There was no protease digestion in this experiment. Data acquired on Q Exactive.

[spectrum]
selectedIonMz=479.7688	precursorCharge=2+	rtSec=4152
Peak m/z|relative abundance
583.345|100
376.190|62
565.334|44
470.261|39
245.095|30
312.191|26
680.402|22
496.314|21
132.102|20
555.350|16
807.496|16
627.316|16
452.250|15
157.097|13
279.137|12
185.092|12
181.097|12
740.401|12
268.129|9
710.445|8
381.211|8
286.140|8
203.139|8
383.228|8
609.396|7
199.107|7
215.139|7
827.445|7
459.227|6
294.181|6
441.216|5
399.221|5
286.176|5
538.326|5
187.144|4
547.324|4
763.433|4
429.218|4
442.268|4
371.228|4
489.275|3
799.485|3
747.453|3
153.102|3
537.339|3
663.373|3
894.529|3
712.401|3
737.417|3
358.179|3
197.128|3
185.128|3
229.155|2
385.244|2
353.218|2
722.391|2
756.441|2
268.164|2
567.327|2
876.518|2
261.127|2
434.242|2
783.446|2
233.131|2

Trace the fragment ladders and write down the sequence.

The precursor has m/z 479.7688 and charge 2+, which gives a neutral mass of 957.523 Da.

For the y series, read from the C-terminus and start from water plus a proton (19.018):
y1 132.102: +113.084 = L/I
y2 279.137: +147.035 = M(+15.99)
y3 376.190: +97.053 = P
y4 489.275: +113.085 = L/I
MH+ minus the last y ion: 469.26 = residues left unassigned

For the b series, read from the N-terminus and start from a proton (1.007):
b2 185.092: +184.085 = maybe P + S; order not shown
b3 286.140: +101.048 = T
b4 399.221: +113.081 = L/I
b5 470.261: +71.040 = A
b6 583.345: +113.084 = L/I
b7 680.402: +97.057 = P
How far from the last b ion to MH+ minus water? 260.12 = maybe L/I + M(+15.99), or P + Y; order not shown

The steps fix [gap 184.085]TLALPM(ox)L, where a mass stands for residues that they leave open. Each L may be isoleucine.

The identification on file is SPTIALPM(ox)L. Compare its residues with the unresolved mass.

184.085: SP, 184.085 by calculation
The whole peptide comes to 957.521 Da, against 957.523 measured.

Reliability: near certain, 99%
What each peak is:
  583.35 b(6)
  376.19 y(3)
  565.33 b(6)-H2O
  470.26 b(5)
  245.10 internal PM(ox)
  312.19 y(3)-CH4SO
  680.40 b(7)
  496.31 y(5)-CH4SO
  132.10 y(1)
  555.35 a(6)
  807.50 y(8)-CH4SO
  452.25 b(5)-H2O
  157.10 a(2)
  279.14 y(2)
  185.09 b(2)
  181.10 internal PT-H2O
  268.13 b(3)-H2O
  710.45 y(7)-CH4SO
  381.21 b(4)-H2O
  286.14 b(3)
  383.23 internal PTIA
  609.40 y(6)-CH4SO
  199.11 internal PT
  215.14 y(2)-CH4SO
  399.22 b(4)
  286.18 internal TIA
  763.43 b(8)-CH4SO
  429.22 internal ALPM(ox)
  442.27 a(5)
  371.23 a(4)
  489.28 y(4)
  358.18 y(3)-H2O
  185.13 internal IA
  268.16 internal TIA-H2O
  261.13 y(2)-H2O